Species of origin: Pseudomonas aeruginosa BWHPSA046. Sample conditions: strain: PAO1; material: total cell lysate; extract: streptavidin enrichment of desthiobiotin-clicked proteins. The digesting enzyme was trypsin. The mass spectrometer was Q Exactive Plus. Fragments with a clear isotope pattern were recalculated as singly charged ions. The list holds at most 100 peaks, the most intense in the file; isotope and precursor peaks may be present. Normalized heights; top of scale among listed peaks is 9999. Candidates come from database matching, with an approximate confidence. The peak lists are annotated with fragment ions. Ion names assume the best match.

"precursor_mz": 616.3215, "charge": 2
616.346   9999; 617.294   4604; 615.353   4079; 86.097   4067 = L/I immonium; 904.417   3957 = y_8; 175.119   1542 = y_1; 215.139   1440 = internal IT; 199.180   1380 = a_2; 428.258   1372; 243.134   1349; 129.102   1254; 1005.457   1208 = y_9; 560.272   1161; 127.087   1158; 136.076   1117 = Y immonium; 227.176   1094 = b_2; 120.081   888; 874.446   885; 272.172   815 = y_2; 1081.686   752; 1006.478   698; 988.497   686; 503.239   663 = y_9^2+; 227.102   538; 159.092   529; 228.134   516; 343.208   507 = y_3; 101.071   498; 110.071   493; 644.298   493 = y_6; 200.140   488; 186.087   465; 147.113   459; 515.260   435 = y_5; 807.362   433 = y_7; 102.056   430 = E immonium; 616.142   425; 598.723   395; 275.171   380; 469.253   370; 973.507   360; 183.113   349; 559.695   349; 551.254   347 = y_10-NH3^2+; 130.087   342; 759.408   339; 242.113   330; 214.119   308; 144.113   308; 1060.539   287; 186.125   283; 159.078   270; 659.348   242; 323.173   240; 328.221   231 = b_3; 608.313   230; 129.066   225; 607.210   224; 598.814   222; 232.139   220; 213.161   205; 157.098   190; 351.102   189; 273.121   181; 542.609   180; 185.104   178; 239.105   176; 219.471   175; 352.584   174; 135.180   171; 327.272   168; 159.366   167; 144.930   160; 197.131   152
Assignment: IITPYEGDAPR
Probability correct: 0.99
PTMs: none
Precursor mass error: +3.2 ppm
Cleavages seen: 8 of 10